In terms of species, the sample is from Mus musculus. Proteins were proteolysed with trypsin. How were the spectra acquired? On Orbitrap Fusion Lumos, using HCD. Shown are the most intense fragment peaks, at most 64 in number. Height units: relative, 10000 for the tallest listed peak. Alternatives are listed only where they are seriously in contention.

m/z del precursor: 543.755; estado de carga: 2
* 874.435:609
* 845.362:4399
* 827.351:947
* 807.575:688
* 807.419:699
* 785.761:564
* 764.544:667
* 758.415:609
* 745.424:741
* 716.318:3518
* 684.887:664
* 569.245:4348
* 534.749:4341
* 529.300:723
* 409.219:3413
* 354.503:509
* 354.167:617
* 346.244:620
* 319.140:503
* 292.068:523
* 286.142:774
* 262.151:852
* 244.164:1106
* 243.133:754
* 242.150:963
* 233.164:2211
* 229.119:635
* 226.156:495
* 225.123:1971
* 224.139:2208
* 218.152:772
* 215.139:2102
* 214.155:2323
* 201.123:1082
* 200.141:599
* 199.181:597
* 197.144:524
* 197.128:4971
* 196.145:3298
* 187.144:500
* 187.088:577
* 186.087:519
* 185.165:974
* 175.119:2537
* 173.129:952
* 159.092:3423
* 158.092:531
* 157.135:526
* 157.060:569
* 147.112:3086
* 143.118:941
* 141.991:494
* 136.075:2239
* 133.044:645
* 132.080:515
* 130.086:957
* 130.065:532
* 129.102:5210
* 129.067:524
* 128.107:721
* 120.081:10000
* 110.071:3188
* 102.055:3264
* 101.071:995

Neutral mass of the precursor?
The value is 1085.495 Da, the product of (m/z − 1.00728) and 2.

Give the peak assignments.
- a1, 101.071
- imm. E, 102.055
- imm. F, 120.081
- imm. C(cam), 133.044
- y1-NH3, 158.092
- y1, 175.119
- a2, 214.155
- int LE-CO, 215.139
- b2-H2O, 224.139
- b2-NH3, 225.123
- b2, 242.150
- int LE, 243.133
- y2, 262.151
- b3-NH3, 354.167
- y3, 409.219
- precursor-H2O^2, 534.749
- y4, 569.245
- y5, 716.318
- y6-H2O, 827.351
- y6, 845.362

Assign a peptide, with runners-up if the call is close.
QLEFC[Carbamidomethyl]FSR (0.99)

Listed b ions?
b2.